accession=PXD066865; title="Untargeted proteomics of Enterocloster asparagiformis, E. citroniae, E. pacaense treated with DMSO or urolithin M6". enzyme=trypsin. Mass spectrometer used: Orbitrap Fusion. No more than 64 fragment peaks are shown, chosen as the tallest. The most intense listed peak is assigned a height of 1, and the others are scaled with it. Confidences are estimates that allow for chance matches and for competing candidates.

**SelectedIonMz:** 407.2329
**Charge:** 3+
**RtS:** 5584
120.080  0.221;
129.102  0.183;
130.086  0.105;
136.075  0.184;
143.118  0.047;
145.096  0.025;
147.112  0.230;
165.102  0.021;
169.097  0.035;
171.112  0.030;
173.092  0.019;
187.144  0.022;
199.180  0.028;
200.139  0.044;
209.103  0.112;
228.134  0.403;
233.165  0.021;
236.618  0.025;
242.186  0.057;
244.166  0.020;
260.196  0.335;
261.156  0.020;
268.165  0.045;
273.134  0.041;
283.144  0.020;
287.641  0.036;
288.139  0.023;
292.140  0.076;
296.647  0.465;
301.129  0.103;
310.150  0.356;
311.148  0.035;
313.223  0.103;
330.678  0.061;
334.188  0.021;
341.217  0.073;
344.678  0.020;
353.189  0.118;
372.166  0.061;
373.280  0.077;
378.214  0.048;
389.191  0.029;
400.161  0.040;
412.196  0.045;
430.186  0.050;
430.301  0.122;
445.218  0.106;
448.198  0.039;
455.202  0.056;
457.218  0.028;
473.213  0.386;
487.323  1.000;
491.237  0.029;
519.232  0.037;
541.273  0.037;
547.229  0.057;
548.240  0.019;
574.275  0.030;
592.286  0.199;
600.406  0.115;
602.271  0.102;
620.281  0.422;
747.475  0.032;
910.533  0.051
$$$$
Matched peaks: 147.112 y1; 260.196 y2; 373.280 y3; 187.144 y3++; 430.301 y4; 487.323 y5; 244.166 y5++; 600.406 y6; 747.475 y7; 910.533 y8; 173.092 b2; 310.150 b3; 473.213 b4; 620.281 b5; 129.102 y1-H2O; 130.086 y1-NH3; 242.186 y2-H2O; 292.140 b3-H2O; 455.202 b4-H2O; 602.271 b5-H2O; 145.096 a2; 445.218 a4; 592.286 a5; 143.118 internal IG-CO; 171.112 internal IG; 209.103 internal AH; 228.134 internal IGG; 273.134 internal HY-CO; 301.129 internal HY; 341.217 internal IGGL; 372.166 internal AHY; 448.198 internal HYF; 519.232 internal AHYF; 120.080 immonium F; 136.075 immonium Y
Call: TAHYFIGGLLK
ID confidence: near certain, 99%
Calculated monoisotopic mass: 1218.6761 Da
Mass error: +0.6 ppm
Bond coverage: 9 of 10
Neutral mass: 1218.677 Da